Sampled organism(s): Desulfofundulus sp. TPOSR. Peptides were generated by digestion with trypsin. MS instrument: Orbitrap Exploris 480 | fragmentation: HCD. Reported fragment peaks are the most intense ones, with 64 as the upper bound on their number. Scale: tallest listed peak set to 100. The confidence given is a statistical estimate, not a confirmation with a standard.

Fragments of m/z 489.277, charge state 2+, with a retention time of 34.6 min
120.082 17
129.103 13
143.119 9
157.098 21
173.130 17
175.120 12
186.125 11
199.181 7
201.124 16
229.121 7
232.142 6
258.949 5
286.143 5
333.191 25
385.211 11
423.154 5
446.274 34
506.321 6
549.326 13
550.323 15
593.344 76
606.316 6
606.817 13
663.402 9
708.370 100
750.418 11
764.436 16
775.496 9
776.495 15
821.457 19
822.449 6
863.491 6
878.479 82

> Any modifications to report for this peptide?
No, nothing to report.

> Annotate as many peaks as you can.
y1 at 175.120 | y2 at 232.142 | y3 at 333.191 | y4 at 446.274 | y5 at 593.344 | y6 at 708.370 | y7 at 821.457 | y8 at 878.479 | b2 at 157.098 | b4 at 385.211 | a2 at 129.103 | int LD-CO at 201.124 | int LD at 229.121 | int GLD at 286.143 | Imm-F at 120.082

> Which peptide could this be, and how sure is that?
{"VGLDFLTGR": "near certain"}